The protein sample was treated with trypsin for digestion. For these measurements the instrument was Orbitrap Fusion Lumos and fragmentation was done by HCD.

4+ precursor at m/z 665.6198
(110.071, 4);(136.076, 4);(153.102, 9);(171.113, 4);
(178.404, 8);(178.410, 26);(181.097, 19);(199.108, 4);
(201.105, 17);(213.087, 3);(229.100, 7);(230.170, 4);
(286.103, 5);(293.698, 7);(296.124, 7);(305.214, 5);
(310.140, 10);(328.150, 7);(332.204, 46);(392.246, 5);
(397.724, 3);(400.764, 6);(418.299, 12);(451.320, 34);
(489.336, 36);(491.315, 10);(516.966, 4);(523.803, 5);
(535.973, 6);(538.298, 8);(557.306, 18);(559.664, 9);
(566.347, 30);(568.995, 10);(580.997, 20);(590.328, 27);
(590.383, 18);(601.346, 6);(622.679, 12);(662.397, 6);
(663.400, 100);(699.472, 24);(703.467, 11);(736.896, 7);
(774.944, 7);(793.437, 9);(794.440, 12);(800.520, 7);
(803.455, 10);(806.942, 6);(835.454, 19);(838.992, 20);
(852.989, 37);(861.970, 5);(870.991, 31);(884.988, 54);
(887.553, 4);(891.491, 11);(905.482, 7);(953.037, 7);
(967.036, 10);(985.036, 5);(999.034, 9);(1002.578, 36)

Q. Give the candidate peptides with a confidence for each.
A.
1. (tmtpro)-SVVLM(ox)SHLGRPDGVPMPDK(tmtpro) (99%)

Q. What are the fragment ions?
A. immonium H = 110.07; internal-LG = 171.11; internal-PM-CO = 201.11; internal-PD = 213.09; internal-PM = 229.10; tag ion = 305.21; y(3)^2 = 332.20; b(1) = 392.25; y(4)^2 = 397.72; y(1) = 451.32; b(2) = 491.32; b(12)^3 = 538.30; b(13)^3 = 557.31; y(2) = 566.35; b(14)^3 = 590.33; b(3) = 590.38; b(15)^3 = 622.68; y(3) = 663.40; b(4) = 703.47; y(11)^2 = 736.90; y(12)^2 = 793.44; y(4) = 794.44; b(12)^2 = 806.94; b(13)^2 = 835.45; y(13)^2 = 861.97; b(14)^2 = 884.99; y(5) = 891.49; y(14)^2 = 905.48; b(16)^2 = 999.03